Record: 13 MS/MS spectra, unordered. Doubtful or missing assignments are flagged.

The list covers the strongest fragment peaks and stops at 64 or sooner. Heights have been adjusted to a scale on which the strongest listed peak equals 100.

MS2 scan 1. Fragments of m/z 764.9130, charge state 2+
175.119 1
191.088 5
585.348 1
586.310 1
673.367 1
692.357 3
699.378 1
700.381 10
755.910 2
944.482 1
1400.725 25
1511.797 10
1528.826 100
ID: unidentified

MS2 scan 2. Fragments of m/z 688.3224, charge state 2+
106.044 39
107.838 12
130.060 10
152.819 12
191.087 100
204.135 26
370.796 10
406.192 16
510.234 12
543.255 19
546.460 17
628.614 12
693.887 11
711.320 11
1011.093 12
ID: GDSHLHSVHSDGK (0.90)
PTMs: none | Monoisotopic mass: 1374.6276 Da | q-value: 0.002
Matched peaks: 204.14 (y2) | 406.19 (y4) | 543.26 (y5) | 510.23 (b5)

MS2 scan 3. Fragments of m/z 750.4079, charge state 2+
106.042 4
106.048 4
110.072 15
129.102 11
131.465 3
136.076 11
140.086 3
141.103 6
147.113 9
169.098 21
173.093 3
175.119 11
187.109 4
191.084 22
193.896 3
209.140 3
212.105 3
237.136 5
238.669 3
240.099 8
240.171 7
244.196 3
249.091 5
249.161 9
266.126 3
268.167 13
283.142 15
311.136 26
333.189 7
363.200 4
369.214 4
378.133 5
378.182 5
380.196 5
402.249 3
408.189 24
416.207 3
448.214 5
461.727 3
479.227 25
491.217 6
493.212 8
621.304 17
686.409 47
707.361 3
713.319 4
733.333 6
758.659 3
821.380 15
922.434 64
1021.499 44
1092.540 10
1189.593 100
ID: no reliable match

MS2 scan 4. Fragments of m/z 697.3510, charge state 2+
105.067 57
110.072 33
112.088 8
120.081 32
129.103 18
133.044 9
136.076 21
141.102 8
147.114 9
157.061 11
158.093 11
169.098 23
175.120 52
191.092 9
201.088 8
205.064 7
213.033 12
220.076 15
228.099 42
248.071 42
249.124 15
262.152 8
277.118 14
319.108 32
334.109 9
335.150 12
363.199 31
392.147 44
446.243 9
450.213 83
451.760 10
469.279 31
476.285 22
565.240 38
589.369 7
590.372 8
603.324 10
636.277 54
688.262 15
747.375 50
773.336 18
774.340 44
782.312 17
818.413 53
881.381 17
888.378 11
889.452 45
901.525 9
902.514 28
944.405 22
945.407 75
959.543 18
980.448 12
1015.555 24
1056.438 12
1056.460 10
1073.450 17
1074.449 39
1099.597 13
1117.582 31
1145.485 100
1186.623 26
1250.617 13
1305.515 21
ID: unknown

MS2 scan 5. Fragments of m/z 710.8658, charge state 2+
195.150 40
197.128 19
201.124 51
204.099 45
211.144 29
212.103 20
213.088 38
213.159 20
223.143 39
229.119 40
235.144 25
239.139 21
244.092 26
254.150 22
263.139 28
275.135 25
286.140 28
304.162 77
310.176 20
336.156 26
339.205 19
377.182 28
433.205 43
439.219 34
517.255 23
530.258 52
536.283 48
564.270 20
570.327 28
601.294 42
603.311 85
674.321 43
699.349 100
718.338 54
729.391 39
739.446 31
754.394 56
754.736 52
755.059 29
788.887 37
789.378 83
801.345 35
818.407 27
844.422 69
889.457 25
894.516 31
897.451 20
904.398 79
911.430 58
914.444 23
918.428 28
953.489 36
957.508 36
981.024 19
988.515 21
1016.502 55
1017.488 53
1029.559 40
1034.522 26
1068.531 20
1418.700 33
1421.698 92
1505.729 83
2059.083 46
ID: TYPLGAWISEQR (0.30)
Matched peaks: 818.41 (y6) | 889.46 (y7) | 603.31 (b6) | 789.38 (b7)

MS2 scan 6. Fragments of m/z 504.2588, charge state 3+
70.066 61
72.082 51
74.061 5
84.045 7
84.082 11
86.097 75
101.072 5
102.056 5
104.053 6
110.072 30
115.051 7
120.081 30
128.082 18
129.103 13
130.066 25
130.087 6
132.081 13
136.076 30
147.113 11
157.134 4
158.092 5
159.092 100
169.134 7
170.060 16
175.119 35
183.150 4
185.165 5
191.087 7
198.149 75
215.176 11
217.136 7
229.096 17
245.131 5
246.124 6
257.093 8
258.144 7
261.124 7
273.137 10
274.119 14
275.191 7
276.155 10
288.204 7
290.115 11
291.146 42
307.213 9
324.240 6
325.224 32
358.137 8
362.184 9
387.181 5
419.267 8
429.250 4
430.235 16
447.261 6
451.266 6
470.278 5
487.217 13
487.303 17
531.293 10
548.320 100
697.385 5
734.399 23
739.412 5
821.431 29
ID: not identified

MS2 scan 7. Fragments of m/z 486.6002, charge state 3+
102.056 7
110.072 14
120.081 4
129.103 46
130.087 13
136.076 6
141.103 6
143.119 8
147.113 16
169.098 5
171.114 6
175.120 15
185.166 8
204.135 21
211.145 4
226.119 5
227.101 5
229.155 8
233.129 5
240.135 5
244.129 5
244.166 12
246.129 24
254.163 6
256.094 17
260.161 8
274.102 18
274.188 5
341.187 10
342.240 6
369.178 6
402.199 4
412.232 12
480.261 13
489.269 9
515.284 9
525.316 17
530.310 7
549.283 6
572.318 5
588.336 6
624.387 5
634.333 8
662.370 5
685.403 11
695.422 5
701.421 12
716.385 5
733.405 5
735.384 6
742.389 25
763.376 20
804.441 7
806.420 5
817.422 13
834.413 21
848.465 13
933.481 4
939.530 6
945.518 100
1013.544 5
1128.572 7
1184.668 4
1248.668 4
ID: unassigned

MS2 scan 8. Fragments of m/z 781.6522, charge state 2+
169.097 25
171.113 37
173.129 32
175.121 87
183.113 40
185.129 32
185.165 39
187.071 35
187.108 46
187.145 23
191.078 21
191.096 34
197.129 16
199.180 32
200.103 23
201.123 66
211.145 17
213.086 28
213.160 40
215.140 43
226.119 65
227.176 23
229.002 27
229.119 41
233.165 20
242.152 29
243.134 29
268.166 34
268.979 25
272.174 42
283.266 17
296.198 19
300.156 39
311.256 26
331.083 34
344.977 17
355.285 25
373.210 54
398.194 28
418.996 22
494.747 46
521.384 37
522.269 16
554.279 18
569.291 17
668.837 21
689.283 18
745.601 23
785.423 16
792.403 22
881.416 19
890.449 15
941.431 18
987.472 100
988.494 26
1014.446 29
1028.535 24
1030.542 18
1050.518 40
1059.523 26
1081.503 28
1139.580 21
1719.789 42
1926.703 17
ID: none found

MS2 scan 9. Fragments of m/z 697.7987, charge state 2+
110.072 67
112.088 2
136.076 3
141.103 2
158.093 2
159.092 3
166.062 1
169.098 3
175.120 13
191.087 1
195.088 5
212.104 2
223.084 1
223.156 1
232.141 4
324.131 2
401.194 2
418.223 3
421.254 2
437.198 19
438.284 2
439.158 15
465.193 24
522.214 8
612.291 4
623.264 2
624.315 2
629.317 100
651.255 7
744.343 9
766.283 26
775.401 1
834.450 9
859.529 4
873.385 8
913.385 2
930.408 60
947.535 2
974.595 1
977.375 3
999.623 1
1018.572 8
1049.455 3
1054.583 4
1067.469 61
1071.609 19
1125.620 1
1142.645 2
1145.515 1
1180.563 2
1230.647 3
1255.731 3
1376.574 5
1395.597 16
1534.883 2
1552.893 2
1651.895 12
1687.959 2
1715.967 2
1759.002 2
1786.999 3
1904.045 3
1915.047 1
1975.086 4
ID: no reliable match

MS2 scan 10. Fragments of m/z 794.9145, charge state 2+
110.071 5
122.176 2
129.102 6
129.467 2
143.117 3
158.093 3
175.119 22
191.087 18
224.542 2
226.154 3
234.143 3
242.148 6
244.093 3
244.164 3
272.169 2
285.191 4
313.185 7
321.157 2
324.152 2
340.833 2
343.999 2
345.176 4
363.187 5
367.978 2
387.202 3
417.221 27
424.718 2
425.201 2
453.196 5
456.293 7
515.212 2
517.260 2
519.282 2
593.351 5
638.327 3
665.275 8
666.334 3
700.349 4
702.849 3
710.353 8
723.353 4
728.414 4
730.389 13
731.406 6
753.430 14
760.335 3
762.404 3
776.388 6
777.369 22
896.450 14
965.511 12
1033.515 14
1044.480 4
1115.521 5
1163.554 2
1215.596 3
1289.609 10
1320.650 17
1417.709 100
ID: no reliable match

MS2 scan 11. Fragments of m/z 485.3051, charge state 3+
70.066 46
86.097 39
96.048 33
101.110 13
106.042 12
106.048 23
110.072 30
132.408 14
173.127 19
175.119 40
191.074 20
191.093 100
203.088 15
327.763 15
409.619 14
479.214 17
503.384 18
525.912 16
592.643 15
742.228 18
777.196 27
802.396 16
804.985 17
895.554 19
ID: no peptide assigned

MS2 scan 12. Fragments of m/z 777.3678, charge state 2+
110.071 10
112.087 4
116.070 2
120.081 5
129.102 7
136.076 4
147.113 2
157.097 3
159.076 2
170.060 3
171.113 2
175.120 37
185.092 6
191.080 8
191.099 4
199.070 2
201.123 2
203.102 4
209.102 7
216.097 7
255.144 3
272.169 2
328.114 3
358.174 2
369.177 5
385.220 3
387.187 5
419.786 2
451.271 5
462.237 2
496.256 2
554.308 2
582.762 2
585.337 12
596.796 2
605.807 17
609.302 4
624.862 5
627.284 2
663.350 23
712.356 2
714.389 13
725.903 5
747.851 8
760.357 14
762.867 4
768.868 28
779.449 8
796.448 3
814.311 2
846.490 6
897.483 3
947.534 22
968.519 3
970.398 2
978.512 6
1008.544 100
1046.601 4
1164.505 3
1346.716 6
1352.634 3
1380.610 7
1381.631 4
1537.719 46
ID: none found

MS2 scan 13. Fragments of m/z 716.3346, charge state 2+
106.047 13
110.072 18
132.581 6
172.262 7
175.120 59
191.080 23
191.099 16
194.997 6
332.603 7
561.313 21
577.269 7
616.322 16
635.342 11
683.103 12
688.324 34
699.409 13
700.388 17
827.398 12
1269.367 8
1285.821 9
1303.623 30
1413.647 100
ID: not identified

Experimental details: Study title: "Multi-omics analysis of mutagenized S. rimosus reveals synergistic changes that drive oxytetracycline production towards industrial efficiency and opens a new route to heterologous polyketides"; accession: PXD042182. The sample was sourced from Streptomyces rimosus subsp. rimosus. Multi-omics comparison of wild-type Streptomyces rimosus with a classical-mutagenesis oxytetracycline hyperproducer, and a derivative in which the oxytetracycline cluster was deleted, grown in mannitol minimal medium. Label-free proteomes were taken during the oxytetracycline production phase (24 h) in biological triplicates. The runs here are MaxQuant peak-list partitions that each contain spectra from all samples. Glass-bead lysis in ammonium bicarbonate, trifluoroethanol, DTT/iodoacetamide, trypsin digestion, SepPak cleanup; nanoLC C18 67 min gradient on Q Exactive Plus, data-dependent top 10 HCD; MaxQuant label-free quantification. Protease used: trypsin. Fragment peaks have been charge-reduced to 1+ wherever their charge could be determined.